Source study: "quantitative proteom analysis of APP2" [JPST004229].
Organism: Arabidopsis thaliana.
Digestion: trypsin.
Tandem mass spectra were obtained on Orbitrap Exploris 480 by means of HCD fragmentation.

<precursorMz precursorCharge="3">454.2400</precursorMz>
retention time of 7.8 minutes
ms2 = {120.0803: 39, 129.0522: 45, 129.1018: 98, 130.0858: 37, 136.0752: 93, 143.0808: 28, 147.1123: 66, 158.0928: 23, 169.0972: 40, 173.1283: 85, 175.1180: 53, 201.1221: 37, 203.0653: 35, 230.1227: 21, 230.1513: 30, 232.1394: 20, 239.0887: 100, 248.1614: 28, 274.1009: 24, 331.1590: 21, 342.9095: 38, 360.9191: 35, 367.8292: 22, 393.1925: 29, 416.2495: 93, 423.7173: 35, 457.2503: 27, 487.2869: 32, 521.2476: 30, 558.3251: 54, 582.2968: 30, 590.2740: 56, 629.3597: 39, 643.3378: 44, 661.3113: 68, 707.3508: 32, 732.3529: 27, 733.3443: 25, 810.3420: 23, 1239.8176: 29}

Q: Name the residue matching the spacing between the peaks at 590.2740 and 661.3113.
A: Measured gap 71.0373 versus residue mass 71.0371: a match to alanine (A).

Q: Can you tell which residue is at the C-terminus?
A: K, that is, lysine.

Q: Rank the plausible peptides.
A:
- KTDSSAAAAAAPATK, 99%

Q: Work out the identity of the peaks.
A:
129.1018: y1-H2O
130.0858: y1-NH3
147.1123: y1
230.1513: b2
248.1614: y2
331.1590: b7 2+
393.1925: b9-H2O 2+
416.2495: y4
487.2869: y5
558.3251: y6
590.2740: b6
629.3597: y7
661.3113: b7
732.3529: b8

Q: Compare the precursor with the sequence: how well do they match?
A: The mass error is -0.9 ppm, as the calculated m/z is 454.2404.

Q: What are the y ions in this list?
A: y1, y2, y4, y5, y6 and y7.

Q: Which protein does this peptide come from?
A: Photosystem I reaction center subunit II-1, chloroplastic (psaD1, Q9S7H1), residues 47 to 61.